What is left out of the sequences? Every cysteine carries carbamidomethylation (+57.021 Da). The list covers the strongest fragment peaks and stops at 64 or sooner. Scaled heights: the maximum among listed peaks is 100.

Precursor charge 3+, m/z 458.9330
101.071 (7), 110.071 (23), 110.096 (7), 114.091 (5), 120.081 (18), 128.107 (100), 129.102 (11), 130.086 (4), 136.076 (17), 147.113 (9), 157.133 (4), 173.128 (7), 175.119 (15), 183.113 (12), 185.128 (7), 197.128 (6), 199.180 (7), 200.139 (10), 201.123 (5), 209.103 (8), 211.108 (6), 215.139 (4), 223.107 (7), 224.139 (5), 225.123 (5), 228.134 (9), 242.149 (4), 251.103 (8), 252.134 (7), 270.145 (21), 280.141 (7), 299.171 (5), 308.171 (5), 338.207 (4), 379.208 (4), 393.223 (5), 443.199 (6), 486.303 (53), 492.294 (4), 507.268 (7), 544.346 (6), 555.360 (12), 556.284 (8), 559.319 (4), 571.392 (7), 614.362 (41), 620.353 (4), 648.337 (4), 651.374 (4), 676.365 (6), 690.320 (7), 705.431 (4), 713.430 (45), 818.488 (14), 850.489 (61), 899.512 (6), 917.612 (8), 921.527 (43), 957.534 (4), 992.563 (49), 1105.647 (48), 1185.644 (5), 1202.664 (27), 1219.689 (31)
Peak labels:
* 175.119 = y_1
* 486.303 = y_4
* 614.362 = y_5
* 713.430 = y_6
* 850.489 = y_7
* 921.527 = y_8
* 992.563 = y_9
* 1105.647 = y_10
* 1219.689 = y_11
* 270.145 = b_2
* 299.171 = y_5-17^2+
* 1202.664 = y_11-17
* 252.134 = b_2-18
* 128.107 = a_1
* 242.149 = a_2
* 157.133 = int LA-28
* 185.128 = int LA
* 197.128 = int IT-18
* 200.139 = int NL-28
* 209.103 = int AH
* 215.139 = int IT
* 228.134 = int NL
* 280.141 = int AAH
* 308.171 = int AHV
* 379.208 = int AAHV
* 393.223 = int LAAH
* 101.071 = immonium Q
* 110.071 = immonium H
Candidates:
1) (+42.01)-LNLAAHVQPITR [moderate]
Measured neutral mass: 1373.777 Da

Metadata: The origin of the sample is Nicotiana benthamiana. Conditions of this sample: material: leaf nuclear fractions and isolated Cajal bodies; extract: fluorescence-activated sorted nuclei and particles, crosslink reversed; method: label-free, Orbitrap Exploris 480, top20 HCD; pooled peak list. Enzyme: trypsin. The peak lists were processed by MaxQuant, which moves fragments of known charge to their 1+ m/z.